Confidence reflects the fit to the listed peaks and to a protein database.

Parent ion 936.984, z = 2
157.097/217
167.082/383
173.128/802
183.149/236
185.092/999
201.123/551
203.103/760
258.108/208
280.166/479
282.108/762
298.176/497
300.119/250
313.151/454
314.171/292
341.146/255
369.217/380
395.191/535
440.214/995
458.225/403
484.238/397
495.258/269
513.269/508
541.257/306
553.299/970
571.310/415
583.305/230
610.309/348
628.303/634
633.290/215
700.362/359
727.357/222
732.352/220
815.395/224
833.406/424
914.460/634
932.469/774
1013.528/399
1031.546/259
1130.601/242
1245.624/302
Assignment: TVEGALFDVVVDPSIAGSP
Confidence: 99%
PTMs: none; Calculated monoisotopic mass: 1871.9517 Da; Share of listed intensity explained: 75%; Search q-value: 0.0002; Precursor neutral mass: 1871.953 Da; Residues the ladder does not order: T1-V2, E3-A5, F7-D8, P13-G17, S18-P19
Peak annotations: 185.092 y2-H2O, 440.214 b5-H2O, 553.299 b6-H2O, 173.128 a2, 932.469 b9, 282.108 internal DPS-H2O, 203.103 y2, 914.460 b9-H2O, 201.123 b2, 513.269 y6-H2O, 298.176 internal PSI, 280.166 internal PSI-H2O, 313.151 y4-H2O, 833.406 b8, 571.310 b6, 458.225 b5, 1013.528 b10-H2O, 700.362 b7-H2O, 610.309 y7-H2O, 1245.624 b12, 314.171 internal DVV, 1031.546 b10, 300.119 internal DPS, 1130.601 b11, 815.395 b8-H2O, 258.108 internal EGA

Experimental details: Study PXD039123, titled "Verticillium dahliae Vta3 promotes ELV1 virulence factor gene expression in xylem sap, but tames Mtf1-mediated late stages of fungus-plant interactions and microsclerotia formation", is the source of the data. Source species: Verticillium dahliae JR2. Conditions of this sample: strain: JR2; material: mycelium; medium: potato dextrose medium; time: 5 days growth; extract: GFP-Trap pull-down eluate. The digesting enzyme was trypsin. The mass spectrometer was Q Exactive HF. These are deconvoluted peaks, so an ion of higher charge, the precursor included, can appear at its 1+ m/z.